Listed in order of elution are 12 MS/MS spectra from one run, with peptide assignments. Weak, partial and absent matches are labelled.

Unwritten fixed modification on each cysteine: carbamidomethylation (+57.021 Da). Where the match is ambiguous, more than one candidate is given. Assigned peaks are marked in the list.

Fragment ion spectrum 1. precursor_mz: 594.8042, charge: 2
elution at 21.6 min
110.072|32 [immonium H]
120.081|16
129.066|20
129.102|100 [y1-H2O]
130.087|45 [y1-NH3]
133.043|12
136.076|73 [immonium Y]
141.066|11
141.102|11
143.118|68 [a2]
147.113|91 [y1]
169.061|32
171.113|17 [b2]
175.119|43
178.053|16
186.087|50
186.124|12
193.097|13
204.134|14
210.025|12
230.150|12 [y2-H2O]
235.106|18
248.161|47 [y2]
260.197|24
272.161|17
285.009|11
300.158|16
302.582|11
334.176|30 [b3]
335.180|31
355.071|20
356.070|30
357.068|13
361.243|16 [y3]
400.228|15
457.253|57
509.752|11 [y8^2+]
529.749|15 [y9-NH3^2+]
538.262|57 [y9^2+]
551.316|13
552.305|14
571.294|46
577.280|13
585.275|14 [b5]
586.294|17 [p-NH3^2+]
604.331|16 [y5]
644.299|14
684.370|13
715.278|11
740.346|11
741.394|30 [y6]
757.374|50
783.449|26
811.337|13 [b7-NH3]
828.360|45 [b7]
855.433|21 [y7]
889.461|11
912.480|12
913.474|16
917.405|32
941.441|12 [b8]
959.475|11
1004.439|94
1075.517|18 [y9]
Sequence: IGYNHQDITK
Certainty: 99%
Mass error: +0.3 ppm | From protein: Basement membrane-specific heparan sulfate proteoglycan core protein (GEV33_012193, A0A8J6HA11) | Observed mass: 1187.594 Da | Order taken from the database: Q6-D7

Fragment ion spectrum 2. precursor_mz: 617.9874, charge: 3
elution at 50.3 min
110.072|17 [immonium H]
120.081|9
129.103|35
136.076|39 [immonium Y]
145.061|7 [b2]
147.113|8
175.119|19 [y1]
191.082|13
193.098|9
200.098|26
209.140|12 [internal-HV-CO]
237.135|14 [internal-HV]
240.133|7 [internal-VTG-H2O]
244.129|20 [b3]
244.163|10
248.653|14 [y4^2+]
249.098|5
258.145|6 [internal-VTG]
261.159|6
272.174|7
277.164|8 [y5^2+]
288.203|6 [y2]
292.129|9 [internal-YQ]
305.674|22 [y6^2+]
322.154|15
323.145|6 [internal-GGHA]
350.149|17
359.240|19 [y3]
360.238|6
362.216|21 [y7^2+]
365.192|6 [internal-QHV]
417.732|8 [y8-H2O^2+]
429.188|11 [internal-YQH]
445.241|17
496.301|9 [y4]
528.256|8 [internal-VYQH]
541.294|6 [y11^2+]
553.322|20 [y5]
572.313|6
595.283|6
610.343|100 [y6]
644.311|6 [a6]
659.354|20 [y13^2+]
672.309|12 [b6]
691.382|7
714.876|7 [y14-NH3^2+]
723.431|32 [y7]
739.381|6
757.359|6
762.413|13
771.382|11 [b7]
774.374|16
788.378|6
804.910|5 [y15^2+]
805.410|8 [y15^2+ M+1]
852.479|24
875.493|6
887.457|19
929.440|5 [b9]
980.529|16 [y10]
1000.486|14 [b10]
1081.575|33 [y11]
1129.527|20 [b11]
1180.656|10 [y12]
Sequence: SGVYQHVTGAELGGHAIR
Certainty: 99%
Mass error: +0.9 ppm | Observed mass: 1850.940 Da | Order taken from the database: S1-G2, Y4-Q5

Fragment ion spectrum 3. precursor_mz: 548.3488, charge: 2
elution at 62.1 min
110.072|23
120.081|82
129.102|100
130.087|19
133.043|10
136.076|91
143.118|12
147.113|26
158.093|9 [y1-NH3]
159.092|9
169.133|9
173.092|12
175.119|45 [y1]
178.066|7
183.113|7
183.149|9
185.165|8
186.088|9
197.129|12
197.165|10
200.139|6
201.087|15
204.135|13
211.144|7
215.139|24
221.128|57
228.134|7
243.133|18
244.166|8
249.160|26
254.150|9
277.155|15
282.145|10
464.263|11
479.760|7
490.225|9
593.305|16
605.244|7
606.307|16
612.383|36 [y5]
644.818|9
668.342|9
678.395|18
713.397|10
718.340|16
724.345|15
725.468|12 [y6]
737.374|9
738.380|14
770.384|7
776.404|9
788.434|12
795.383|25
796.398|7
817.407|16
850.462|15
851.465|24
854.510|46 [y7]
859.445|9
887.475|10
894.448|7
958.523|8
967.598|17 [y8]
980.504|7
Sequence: KIELPLVQR
Certainty: 90%
Mass error: +1.7 ppm | Observed mass: 1094.683 Da | Order taken from the database: P5-Q8

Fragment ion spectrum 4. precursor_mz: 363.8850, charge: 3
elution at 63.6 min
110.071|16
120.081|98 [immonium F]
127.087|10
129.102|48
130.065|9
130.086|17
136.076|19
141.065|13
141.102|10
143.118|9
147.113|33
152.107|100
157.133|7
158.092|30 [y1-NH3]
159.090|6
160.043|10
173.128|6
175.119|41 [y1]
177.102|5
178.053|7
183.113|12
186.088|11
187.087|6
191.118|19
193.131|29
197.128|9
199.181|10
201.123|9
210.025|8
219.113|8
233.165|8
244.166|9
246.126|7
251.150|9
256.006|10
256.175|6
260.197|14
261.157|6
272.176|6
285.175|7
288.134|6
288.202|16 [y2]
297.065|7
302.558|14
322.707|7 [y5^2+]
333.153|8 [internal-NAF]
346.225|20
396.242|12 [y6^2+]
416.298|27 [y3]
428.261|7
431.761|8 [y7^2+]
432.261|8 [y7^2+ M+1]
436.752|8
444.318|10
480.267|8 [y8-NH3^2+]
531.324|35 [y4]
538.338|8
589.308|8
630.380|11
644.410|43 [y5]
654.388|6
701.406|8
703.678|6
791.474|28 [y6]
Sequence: INAFLDKLR
Certainty: 99%
Mass error: -1.0 ppm | Observed mass: 1088.633 Da | Order taken from the database: I1-N2

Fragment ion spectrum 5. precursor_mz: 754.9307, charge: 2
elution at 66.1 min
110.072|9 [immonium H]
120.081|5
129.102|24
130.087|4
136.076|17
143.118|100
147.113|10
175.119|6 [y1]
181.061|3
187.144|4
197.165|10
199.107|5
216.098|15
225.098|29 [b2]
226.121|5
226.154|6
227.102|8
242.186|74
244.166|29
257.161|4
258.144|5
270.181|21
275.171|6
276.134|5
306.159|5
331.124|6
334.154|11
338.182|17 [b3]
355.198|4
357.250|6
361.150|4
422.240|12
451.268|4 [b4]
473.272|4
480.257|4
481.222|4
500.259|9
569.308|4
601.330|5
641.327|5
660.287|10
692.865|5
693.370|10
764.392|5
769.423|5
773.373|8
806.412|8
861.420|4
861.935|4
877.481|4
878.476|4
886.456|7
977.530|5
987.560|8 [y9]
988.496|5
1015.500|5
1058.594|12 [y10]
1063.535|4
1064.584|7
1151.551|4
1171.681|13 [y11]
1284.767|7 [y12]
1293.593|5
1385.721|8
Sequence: SHILAAQQIASTIR
Certainty: 90%
Mass error: -0.2 ppm | From protein: T-complex protein 1 subunit epsilon (GEV33_008607, A0A8J6HGA3) | Observed mass: 1507.847 Da | Order taken from the database: S1-H2, A6-I13
Probable co-eluting peptide: SQDYELLCPNGGR (2+, m/z 754.84): b2 216.098, b3 331.124, y5 500.259, y6 660.287, y7 773.373, y8 886.456, y9 1015.500, y11 1293.593

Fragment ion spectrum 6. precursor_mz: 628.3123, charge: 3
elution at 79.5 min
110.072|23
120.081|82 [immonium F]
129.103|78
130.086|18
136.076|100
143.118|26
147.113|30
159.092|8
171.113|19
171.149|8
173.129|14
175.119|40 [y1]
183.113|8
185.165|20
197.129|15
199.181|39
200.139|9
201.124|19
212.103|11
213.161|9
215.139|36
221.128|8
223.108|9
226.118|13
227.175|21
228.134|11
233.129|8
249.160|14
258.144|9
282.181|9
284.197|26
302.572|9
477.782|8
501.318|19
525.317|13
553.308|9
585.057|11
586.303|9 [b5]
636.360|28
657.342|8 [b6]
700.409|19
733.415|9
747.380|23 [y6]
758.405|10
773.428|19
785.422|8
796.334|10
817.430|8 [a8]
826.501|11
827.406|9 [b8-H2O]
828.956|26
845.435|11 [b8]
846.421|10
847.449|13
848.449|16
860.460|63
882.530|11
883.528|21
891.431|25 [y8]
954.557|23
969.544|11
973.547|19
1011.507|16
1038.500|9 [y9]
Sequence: RPAFNASTFGSPNFVDR
Certainty: 90%
Mass error: +1.5 ppm | From protein: Nuclear pore complex protein Nup153 (GEV33_009421, A0A8J6H7F2) | Observed mass: 1881.915 Da | Order taken from the database: R1-N5, S7-T8, G10-S11, P12-D16

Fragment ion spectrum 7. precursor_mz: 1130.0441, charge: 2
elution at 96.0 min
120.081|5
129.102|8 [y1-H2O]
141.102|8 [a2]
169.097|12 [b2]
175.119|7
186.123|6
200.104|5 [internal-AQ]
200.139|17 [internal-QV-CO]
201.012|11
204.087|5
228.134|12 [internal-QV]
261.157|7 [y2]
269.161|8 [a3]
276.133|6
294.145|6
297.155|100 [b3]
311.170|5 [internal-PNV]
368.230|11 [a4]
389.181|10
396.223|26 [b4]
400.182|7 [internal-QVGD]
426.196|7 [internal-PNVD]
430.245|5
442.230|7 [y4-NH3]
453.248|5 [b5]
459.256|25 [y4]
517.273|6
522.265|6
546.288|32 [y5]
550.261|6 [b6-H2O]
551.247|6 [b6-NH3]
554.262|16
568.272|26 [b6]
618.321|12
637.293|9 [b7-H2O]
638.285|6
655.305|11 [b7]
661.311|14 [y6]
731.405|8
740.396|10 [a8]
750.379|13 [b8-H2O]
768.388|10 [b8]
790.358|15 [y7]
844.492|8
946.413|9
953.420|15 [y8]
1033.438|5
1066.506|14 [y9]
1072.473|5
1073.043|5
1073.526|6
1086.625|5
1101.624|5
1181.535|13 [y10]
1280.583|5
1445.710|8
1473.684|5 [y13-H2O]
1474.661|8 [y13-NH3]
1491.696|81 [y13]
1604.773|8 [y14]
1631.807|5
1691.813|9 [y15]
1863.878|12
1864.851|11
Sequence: PAQVGDSLPNVDLYEDSPTNK
Certainty: 99%
Mass error: +1.5 ppm | From protein: Peroxiredoxin-5 (GEV33_002862, A0A8J6HSB9) | Observed mass: 2258.074 Da | Order taken from the database: P1-A2, P9-V11, P18-T19, N20-K21

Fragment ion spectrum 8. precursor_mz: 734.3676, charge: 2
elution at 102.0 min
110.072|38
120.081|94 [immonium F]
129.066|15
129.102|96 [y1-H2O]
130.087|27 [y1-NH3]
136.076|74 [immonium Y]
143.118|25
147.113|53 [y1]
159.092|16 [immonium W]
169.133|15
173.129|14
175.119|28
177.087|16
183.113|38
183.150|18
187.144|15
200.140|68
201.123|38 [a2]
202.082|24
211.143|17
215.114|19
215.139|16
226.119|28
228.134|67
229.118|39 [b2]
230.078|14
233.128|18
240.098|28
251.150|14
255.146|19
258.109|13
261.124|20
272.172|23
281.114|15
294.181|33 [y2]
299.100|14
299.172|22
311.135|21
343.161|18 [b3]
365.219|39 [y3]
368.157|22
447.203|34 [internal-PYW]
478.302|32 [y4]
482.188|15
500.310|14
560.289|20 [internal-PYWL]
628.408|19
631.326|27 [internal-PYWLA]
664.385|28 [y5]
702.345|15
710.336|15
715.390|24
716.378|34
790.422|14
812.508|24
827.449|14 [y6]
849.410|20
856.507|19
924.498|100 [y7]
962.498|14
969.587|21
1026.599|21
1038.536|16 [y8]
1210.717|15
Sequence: LDNSNPYWLAFK
Certainty: 50%
Other candidates: LDNSNPYWIAFK (confidence 50%)
Mass alone cannot separate the I and L versions.
Observed mass: 1466.721 Da

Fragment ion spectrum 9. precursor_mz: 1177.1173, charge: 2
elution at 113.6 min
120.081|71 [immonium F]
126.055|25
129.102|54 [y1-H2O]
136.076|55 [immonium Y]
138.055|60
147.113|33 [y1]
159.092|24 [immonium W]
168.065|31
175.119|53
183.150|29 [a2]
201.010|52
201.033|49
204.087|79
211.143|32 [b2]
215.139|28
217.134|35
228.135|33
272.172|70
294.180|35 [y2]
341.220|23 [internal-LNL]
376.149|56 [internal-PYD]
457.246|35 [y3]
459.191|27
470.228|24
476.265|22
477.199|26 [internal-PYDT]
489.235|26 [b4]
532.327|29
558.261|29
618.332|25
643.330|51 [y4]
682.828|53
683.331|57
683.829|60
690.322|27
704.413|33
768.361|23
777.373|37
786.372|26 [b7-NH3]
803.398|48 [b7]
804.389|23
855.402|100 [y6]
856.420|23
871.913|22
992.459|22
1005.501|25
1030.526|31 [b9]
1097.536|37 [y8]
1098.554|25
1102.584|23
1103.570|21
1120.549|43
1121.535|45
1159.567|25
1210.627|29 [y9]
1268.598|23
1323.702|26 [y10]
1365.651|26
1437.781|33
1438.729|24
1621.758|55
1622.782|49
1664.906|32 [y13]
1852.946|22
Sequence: IPYDTVNLNLINKPDWYFK
Certainty: 99%
Mass error: +2.0 ppm | From protein: 2-(3-amino-3-carboxypropyl)histidine synthase subunit 1 (GEV33_009815, A0A8J6L7H7) | Observed mass: 2352.220 Da | Order taken from the database: I1-P2, Y3-D4, T5-V6, L8-N9, N12-K13, P14-D15

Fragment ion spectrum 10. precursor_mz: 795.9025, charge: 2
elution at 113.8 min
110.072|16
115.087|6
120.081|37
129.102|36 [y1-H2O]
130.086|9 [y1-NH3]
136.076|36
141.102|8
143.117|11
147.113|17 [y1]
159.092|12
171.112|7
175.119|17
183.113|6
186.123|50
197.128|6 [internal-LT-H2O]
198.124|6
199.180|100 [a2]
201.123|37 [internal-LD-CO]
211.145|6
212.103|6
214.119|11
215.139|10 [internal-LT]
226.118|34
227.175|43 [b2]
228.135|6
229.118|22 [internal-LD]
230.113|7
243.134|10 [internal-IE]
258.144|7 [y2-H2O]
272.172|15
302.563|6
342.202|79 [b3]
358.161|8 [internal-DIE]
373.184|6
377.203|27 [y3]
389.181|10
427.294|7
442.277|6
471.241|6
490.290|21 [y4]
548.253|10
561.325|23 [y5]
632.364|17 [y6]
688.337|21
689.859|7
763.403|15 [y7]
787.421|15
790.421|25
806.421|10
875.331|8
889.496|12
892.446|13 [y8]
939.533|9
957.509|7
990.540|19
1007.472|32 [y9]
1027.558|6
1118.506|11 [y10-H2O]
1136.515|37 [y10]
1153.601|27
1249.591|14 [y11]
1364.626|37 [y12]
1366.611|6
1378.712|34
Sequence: ILDIEDEMAALTEK
Certainty: 99%
Mass error: +2.9 ppm | From protein: Uncharacterized protein (GEV33_004655, A0A8J6LMG0) | Observed mass: 1589.790 Da | Order taken from the database: T12-E13

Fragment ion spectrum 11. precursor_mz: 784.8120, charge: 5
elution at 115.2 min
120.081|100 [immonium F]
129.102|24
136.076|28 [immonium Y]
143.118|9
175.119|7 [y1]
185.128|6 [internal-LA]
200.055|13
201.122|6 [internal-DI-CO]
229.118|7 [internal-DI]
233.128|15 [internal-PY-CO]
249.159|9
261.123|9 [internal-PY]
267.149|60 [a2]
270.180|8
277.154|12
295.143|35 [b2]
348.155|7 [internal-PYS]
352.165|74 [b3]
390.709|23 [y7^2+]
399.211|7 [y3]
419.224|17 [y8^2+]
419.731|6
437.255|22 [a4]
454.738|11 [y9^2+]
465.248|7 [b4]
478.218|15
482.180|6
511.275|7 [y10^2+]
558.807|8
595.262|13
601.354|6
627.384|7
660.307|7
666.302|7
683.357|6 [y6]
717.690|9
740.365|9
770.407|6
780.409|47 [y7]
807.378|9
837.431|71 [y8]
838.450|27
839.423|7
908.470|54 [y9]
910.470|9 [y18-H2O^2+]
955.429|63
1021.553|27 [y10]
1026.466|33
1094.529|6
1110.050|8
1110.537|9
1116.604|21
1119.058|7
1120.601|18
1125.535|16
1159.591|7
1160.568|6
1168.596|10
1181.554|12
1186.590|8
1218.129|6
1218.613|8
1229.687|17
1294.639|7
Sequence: FFGLPYSAFTLKPQLEKDDITDSSVVLAGPGNLHSR
Certainty: 90%
Mass error: +2.0 ppm | Observed mass: 3919.024 Da | Order taken from the database: P5-V26, G31-L33, H34-S35
Probable co-eluting peptide: TKNVALGVFDALVAPCSHINEV (3+, m/z 785.41): b6 627.384, y8 955.429, y9 1026.466, b11 1116.604, y10 1125.535, b12 1229.687

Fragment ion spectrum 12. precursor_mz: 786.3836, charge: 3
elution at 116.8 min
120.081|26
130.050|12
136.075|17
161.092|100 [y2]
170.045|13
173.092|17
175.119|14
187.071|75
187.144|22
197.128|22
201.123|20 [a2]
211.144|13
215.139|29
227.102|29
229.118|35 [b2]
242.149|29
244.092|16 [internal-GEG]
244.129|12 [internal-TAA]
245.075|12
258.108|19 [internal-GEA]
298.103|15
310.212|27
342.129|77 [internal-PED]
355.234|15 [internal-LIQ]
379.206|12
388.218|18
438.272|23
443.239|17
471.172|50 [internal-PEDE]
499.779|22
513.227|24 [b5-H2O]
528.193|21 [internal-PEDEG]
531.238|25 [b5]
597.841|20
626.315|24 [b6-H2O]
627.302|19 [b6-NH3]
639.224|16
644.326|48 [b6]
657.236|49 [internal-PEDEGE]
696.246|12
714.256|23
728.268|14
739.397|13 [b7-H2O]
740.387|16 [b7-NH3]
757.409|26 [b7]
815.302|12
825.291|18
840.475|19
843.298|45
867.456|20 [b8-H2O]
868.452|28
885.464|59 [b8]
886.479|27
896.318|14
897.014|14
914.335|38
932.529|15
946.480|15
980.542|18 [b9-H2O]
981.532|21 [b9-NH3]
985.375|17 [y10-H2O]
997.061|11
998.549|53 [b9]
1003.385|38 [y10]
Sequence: IDTNSLIQLLTAAPEDEGEGEAA
Certainty: 90%
Mass error: +0.3 ppm | From protein: EF-hand domain-containing protein (GEV33_003189, A0A8J6HQ82) | Observed mass: 2356.129 Da | Order taken from the database: I1-D2, T3-S5, L10-A13, P14-E21

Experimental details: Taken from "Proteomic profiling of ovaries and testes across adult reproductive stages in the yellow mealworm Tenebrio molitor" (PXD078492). The sample comes from Tenebrio molitor. Sample conditions: material: ovary; time: 1 days post-eclosion. Digestion protease: trypsin. Instrument used: Q Exactive HF. Fragmentation used: HCD.